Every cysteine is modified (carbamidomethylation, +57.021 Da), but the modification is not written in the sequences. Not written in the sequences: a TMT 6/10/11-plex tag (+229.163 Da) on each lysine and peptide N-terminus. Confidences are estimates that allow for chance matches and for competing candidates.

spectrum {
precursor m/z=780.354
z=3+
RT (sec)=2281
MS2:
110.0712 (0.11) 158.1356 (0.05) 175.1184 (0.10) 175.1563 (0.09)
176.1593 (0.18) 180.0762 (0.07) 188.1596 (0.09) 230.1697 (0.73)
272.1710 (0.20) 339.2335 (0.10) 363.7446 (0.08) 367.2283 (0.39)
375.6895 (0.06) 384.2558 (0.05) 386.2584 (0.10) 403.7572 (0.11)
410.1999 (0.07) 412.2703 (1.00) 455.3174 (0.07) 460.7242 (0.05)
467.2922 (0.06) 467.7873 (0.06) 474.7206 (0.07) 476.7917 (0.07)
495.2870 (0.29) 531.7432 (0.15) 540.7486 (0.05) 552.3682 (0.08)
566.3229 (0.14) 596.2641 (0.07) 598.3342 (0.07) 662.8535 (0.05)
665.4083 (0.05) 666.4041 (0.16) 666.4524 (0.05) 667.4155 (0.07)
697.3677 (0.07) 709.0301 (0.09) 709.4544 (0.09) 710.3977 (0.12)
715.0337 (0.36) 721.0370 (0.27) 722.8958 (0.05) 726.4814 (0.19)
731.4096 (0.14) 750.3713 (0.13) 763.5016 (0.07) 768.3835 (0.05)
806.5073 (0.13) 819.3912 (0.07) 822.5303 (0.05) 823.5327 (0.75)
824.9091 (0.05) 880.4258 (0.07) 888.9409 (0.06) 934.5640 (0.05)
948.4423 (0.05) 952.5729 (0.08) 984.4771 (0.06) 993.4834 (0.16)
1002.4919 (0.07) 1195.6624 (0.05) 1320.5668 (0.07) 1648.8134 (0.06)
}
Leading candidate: HQAS(ph)DS(ph)ENEEPPKPR 0.99
Elemental formula: C86[13C]8H151N25[15N]2O38P2 | Species: Homo sapiens | Measured neutral mass: 2338.040 Da
Ion assignments:
* 110.0712 = imm(H)
* 175.1184 = y_1
* 230.1697 = tag ion
* 272.1710 = y_2
* 339.2335 = a_1
* 363.7446 = y_4++
* 367.2283 = b_1
* 375.6895 = b_5-H3PO4++
* 403.7572 = y_5-NH3++
* 412.2703 = y_5++
* 455.3174 = PK internal
* 467.2922 = a_2
* 467.7873 = y_6-H2O++
* 476.7917 = y_6++
* 495.2870 = b_2
* 552.3682 = PPK internal
* 566.3229 = b_3
* 598.3342 = y_8++
* 662.8535 = y_9++
* 697.3677 = y_10-H3PO4++
* 709.4544 = y_4-NH3
* 726.4814 = y_4
* 750.3713 = b_5-H3PO4
* 806.5073 = y_5-NH3
* 823.5327 = y_5
* 934.5640 = y_6-H2O
* 952.5729 = y_6
* 1195.6624 = y_8

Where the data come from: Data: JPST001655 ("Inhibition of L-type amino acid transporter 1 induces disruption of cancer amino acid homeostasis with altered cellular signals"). The sample comes from Homo sapiens. Sample details: material: biliary tract cancer cells; strain: KKU-100; time: 30 min; extract: Fe(III)-IMAC phosphopeptide enrichment. enzyme=trypsin. Instrument of acquisition: Q Exactive.